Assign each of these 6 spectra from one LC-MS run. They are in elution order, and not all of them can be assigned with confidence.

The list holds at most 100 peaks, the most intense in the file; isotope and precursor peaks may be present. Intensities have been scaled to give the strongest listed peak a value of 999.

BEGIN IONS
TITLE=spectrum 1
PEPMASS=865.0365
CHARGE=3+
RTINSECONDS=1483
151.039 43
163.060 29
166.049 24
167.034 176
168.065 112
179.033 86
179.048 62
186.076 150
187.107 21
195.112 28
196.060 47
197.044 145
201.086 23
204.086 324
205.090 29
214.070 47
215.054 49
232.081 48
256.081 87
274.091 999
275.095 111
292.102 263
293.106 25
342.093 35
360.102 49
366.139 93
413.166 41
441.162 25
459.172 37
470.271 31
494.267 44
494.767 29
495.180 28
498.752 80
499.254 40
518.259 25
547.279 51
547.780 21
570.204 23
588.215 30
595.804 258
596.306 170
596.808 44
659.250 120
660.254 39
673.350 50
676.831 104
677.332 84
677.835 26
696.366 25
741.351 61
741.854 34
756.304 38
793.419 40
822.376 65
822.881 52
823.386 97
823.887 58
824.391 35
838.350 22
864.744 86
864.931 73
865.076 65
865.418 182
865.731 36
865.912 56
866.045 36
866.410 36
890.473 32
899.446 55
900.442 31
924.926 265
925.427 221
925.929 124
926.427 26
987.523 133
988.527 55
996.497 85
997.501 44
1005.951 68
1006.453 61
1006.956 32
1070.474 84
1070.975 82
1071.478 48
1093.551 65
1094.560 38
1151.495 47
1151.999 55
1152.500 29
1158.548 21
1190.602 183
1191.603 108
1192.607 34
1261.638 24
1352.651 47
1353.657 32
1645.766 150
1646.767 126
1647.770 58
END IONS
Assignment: EDDVEAPPPPEPT[+947.3230]PR
P(correct): 0.90
Other contenders: none close
PTMs: O-linked sugar of composition HexNAc1Hex1NeuAc2 on T13
Explained intensity: 51%
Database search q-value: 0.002
Stretches of unproven order: E1-D3, P10-E11, P12-R15
Assignments: 470.271 = y4, 696.366 = y6, 793.419 = y7, 890.473 = y8, 987.523 = y9, 494.267 = y9++, 360.102 = b3, 459.172 = b4, 588.215 = b5, 659.250 = b6, 756.304 = b7, 342.093 = b3-H2O, 441.162 = b4-H2O, 570.204 = b5-H2O, 168.065 = ox HexNAc-2H2O, 186.076 = ox HexNAc-H2O, 204.086 = ox HexNAc, 274.091 = ox NeuAc-H2O, 292.102 = ox NeuAc, 366.139 = ox HexHexNAc, 823.386 = Y0++, 924.926 = Y1++, 1645.766 = Y0, 195.112 = internal PP, 201.086 = internal EA, 518.259 = internal PPPPE, 205.090 = ox HexNAc isotope, 275.095 = ox NeuAc-H2O isotope, 293.106 = ox NeuAc isotope, 494.767 = y9++ isotope, 660.254 = b6 isotope, 823.887 = Y0++ isotope, 824.391 = Y0++ 2nd isotope, 925.427 = Y1++ isotope, 925.929 = Y1++ 2nd isotope, 926.427 = Y1++ 3rd isotope, 988.527 = y9 isotope, 1646.767 = Y0 isotope, 1647.770 = Y0 2nd isotope

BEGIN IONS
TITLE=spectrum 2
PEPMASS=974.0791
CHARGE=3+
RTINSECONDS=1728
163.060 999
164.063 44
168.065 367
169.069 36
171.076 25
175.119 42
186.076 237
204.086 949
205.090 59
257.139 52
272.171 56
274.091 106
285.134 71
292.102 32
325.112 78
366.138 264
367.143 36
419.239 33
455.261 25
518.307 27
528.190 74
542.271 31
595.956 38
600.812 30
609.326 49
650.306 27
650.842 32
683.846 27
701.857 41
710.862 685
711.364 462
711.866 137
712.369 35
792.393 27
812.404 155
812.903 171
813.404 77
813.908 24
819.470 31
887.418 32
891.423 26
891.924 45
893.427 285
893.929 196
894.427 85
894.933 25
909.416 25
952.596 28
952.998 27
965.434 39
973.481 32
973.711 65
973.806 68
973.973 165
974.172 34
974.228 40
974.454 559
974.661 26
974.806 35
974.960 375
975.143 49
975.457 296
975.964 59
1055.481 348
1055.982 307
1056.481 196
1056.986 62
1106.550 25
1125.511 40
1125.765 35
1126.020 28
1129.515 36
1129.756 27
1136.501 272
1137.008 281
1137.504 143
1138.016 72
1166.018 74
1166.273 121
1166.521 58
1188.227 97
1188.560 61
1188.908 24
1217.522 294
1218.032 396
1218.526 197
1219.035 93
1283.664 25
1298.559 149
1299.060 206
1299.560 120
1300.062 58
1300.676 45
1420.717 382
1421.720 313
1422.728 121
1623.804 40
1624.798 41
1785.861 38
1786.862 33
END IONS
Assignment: HFNTSLVFPR plus an N-glycan near 1703 Da; its composition is open
P(correct): 0.90
Other contenders: none close
Assignments: 175.119 = y1, 272.171 = y2, 419.239 = y3, 518.307 = y4, 819.470 = y7, 285.134 = b2, 257.139 = a2, 168.065 = ox HexNAc-2H2O, 186.076 = ox HexNAc-H2O, 204.086 = ox HexNAc, 366.138 = ox HexHexNAc, 528.190 = ox Hex2HexNAc, 595.956 = Y3+++, 609.326 = Y0++, 710.862 = Y1++, 812.404 = Y2++, 893.427 = Y3++, 1055.481 = Y5++, 1420.717 = Y1, 1623.804 = Y2, 1785.861 = Y3, 169.069 = ox HexNAc-2H2O isotope, 205.090 = ox HexNAc isotope, 367.143 = ox HexHexNAc isotope, 711.364 = Y1++ isotope, 711.866 = Y1++ 2nd isotope, 712.369 = Y1++ 3rd isotope, 812.903 = Y2++ isotope, 813.404 = Y2++ 2nd isotope, 813.908 = Y2++ 3rd isotope, 893.929 = Y3++ isotope, 894.427 = Y3++ 2nd isotope, 894.933 = Y3++ 3rd isotope, 1055.982 = Y5++ isotope, 1056.481 = Y5++ 2nd isotope, 1056.986 = Y5++ 3rd isotope, 1421.720 = Y1 isotope, 1422.728 = Y1 2nd isotope, 1624.798 = Y2 isotope, 1786.862 = Y3 isotope

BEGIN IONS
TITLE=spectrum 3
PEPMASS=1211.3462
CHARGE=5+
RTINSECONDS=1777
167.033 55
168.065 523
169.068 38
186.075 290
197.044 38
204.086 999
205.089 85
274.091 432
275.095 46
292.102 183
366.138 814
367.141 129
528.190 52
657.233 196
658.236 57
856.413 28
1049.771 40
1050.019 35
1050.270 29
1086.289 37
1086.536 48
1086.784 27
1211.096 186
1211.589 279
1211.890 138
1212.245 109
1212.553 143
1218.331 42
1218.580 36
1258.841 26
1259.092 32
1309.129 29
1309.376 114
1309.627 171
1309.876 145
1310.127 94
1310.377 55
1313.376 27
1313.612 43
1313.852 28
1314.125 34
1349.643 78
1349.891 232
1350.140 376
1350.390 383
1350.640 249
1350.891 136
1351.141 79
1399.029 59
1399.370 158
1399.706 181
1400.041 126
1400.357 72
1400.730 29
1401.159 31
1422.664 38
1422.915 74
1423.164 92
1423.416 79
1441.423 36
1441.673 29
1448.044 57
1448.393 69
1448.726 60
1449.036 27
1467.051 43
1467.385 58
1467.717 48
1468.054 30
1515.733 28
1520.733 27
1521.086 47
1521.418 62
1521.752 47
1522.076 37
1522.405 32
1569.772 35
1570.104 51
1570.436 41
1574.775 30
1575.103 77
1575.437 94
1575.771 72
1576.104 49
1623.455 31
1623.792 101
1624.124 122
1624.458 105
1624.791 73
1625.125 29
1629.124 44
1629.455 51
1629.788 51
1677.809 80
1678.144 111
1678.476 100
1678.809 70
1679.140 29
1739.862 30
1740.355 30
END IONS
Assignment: SN[+2059.7349]VTLPAPRPPPQPGGHTVGAGVGSPSSQLYEHTVEGGEK isolated at M+1
P(correct): 0.90
Other contenders: none close
PTMs: an N-glycan of composition HexNAc4Hex5Fuc1NeuAc1 on N2
Explained intensity: 43%
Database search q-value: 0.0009
Stretches of unproven order: S1-E32, H33-K40
Assignments: 856.413 = y8, 1422.664 = y29-H2O++, 1423.164 = y29-NH3++, 168.065 = ox HexNAc-2H2O, 186.075 = ox HexNAc-H2O, 204.086 = ox HexNAc, 274.091 = ox NeuAc-H2O, 292.102 = ox NeuAc, 366.138 = ox HexHexNAc, 528.190 = ox Hex2HexNAc, 657.233 = ox HexHexNAcNeuAc, 1399.029 = Y1+++, 1520.733 = Y3+++, 169.068 = ox HexNAc-2H2O isotope, 205.089 = ox HexNAc isotope, 275.095 = ox NeuAc-H2O isotope, 367.141 = ox HexHexNAc isotope, 658.236 = ox HexHexNAcNeuAc isotope, 1399.370 = Y1+++ isotope, 1399.706 = Y1+++ 2nd isotope, 1400.041 = Y1+++ 3rd isotope

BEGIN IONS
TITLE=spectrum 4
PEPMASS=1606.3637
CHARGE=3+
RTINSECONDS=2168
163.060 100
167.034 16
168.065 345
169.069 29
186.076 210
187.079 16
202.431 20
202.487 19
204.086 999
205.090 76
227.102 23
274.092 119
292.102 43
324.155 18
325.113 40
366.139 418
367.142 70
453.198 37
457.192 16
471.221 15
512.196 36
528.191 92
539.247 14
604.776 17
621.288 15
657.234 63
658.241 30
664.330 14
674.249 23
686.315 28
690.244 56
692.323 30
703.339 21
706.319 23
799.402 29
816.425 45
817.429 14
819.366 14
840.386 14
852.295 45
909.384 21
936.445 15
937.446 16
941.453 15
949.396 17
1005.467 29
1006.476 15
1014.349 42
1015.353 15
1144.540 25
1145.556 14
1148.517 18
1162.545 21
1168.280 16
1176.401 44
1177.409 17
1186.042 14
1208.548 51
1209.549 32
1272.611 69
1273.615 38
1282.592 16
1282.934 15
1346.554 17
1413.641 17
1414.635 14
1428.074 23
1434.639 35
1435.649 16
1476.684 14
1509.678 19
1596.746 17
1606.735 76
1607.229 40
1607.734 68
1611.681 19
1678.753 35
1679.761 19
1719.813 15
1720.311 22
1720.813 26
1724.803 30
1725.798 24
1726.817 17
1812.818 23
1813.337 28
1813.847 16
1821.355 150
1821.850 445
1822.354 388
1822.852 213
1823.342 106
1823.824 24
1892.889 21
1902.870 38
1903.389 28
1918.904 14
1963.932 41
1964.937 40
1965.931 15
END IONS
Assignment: FLDNGGVLPTEEPPEEPAAPFPEPPANSTM[+15.9949]GSK plus an N-glycan near 1378 Da; its composition is open
P(correct): 0.90
Other contenders: none close
Assignments: 539.247 = y5, 1005.467 = y10, 1148.517 = y22++, 703.339 = b7, 816.425 = b8, 1272.611 = b12, 1724.803 = b16, 1821.850 = b17, 1892.889 = b18, 1963.932 = b19, 686.315 = b7-NH3, 799.402 = b8-NH3, 168.065 = ox HexNAc-2H2O, 186.076 = ox HexNAc-H2O, 204.086 = ox HexNAc, 366.139 = ox HexHexNAc, 528.191 = ox Hex2HexNAc, 1719.813 = Y0++, 1821.355 = Y1++, 227.102 = internal EP, 324.155 = internal EPP, 453.198 = internal EEPP, 457.192 = internal PTEE, 471.221 = internal PFPE, 621.288 = internal PPEEPA, 169.069 = ox HexNAc-2H2O isotope, 187.079 = ox HexNAc-H2O isotope, 205.090 = ox HexNAc isotope, 367.142 = ox HexHexNAc isotope, 817.429 = b8 isotope, 1006.476 = y10 isotope, 1273.615 = b12 isotope, 1720.311 = Y0++ isotope, 1720.813 = Y0++ 2nd isotope, 1725.798 = b16 isotope, 1822.852 = b17 isotope, 1964.937 = b19 isotope, 1965.931 = b19 2nd isotope

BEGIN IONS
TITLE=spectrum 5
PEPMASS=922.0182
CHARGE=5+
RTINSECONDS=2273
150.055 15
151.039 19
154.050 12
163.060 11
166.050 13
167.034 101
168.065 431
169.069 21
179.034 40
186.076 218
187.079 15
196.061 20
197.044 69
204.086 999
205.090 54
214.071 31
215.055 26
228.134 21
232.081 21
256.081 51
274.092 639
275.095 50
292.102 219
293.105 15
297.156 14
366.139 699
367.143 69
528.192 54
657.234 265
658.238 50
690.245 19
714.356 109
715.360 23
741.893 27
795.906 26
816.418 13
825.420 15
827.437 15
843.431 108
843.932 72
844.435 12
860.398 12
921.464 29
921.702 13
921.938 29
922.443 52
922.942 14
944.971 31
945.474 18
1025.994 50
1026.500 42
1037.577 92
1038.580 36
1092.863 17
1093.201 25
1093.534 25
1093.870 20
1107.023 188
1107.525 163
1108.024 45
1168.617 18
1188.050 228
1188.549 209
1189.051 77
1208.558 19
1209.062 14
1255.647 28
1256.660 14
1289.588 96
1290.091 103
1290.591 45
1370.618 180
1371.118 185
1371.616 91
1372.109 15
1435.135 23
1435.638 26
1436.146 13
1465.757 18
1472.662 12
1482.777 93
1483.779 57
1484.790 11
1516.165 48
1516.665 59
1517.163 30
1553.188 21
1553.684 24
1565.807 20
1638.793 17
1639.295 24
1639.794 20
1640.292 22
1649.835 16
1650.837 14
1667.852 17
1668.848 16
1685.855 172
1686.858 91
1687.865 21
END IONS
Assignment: unknown

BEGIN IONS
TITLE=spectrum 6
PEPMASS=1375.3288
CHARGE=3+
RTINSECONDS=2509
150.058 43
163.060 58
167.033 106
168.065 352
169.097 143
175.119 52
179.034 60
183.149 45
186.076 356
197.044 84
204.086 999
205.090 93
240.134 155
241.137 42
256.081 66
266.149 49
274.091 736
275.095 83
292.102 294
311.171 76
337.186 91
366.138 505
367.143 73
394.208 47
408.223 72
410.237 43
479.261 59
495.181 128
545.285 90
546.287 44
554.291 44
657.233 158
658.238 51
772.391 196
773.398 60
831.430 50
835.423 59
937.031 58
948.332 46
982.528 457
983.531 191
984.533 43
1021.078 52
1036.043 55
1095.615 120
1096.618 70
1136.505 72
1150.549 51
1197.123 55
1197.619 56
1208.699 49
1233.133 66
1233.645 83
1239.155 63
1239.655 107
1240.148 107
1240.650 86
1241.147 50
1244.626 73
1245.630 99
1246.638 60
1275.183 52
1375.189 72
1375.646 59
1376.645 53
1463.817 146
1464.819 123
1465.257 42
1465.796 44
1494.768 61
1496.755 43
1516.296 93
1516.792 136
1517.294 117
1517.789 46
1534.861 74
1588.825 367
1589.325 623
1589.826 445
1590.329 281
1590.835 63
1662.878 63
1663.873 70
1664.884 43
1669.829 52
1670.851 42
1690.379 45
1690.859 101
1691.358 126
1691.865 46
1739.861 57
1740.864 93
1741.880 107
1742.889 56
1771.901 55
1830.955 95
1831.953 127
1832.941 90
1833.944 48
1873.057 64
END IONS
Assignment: no confident match

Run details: The digesting enzyme was trypsin. The method of fragmentation was HCD.